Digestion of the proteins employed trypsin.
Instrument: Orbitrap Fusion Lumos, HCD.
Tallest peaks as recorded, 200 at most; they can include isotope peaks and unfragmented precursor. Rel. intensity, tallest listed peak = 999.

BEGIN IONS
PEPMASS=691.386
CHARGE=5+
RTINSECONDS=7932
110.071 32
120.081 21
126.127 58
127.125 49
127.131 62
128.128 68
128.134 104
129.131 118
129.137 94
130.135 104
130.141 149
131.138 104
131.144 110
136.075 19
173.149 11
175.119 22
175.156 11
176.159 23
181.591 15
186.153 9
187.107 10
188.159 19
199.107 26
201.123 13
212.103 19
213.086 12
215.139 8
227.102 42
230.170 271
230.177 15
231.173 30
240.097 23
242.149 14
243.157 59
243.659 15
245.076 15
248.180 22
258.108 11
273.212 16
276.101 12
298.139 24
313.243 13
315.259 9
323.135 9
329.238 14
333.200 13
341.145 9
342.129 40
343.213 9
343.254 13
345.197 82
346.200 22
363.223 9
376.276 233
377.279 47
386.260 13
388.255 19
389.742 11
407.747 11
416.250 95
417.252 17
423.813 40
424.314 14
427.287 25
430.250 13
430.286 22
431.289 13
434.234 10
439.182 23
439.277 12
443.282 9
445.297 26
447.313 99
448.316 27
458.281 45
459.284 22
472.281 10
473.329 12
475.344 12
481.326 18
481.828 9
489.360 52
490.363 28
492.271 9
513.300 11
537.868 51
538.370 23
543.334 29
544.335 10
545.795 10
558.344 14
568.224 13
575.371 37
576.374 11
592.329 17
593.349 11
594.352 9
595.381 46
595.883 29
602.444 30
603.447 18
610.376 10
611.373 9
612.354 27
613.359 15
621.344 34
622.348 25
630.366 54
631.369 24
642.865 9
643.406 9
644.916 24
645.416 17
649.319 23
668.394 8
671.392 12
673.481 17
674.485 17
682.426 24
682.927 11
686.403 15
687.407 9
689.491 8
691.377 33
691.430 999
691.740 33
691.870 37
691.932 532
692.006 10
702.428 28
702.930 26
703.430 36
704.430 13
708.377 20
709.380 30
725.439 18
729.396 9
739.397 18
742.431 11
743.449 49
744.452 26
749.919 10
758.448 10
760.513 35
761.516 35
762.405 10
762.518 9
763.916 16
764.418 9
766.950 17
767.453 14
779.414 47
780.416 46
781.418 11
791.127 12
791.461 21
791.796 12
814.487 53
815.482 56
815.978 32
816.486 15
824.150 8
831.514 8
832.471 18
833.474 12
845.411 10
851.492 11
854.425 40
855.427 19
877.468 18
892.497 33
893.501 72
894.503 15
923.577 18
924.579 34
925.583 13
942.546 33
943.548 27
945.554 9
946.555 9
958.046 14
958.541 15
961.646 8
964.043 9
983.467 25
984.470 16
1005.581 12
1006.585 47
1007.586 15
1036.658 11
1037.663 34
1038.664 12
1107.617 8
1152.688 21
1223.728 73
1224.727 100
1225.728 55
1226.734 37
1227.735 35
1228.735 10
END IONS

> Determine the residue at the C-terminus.
K, lysine.

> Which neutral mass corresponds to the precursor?
It is 3451.894 Da, since (m/z − 1.00728) × 5 gives that value.

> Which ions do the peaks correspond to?
376.276 = y1 +K[+229.1629], 423.813 = y3(2+) +LK[+229.1629], 961.646 = y4 +D, 481.326 = y4(2+), 537.868 = y5(2+) +L, 595.381 = y6(2+) +D, 644.916 = y7(2+) +V, 702.428 = y8(2+) +D, 766.950 = y9(2+) +E, 815.482 = y10(2+) +P, 964.043 = y13(2+) +PEA, 791.127 = y15(3+) +SK[+229.1629], 824.150 = y16(3+) +V, 416.250 = b1 +[+229.1629]-W, 513.300 = b2 +P, 739.397 = b4 +PE, 854.425 = b5 +D, 983.467 = b6 +E, 763.916 = b9(2+) +VSK[+229.1629], 388.255 = a1, 298.139 = internal PEA, 342.129 = internal PED, 439.182 = internal PPED, 568.224 = internal PPEDE, 671.392 = internal SK[+229.1629]PE, 230.170 = tag ion, 126.127 = tag reporter, 127.125 = tag reporter, 127.131 = tag reporter, 128.128 = tag reporter, 128.134 = tag reporter, 129.131 = tag reporter, 129.137 = tag reporter, 130.135 = tag reporter, 130.141 = tag reporter, 131.138 = tag reporter, 131.144 = tag reporter, 231.173 = tag ion isotope, 377.279 = y1 isotope, 417.252 = b1 isotope, 424.314 = y3(2+) isotope, 481.828 = y4(2+) isotope, 538.370 = y5(2+) isotope, 595.883 = y6(2+) isotope, 645.416 = y7(2+) isotope, 702.930 = y8(2+) isotope, 764.418 = b9(2+) isotope, 767.453 = y9(2+) isotope, 791.461 = y15(3+) isotope, 791.796 = y15(3+) 2nd isotope, 815.978 = y10(2+) isotope, 816.486 = y10(2+) 2nd isotope, 855.427 = b5 isotope, 984.470 = b6 isotope

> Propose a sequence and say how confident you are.
1. [+229.1629]-WPPEDEVSK[+229.1629]PEAPEDVDLDLK[+229.1629]K[+229.1629] - 0.98
Likely co-fragmented peptide: [+229.1629]-EALSLAQM[+15.9949]QEQTLQLEQQAK[+229.1629] (4+, m/z 691.13): 430.250 = b2, 447.313 = y2, 543.334 = b3, 575.371 = y3, 630.366 = b4, 703.430 = y4, 743.449 = b5, 814.487 = b6, 832.471 = y5, 942.546 = b7, 945.554 = y6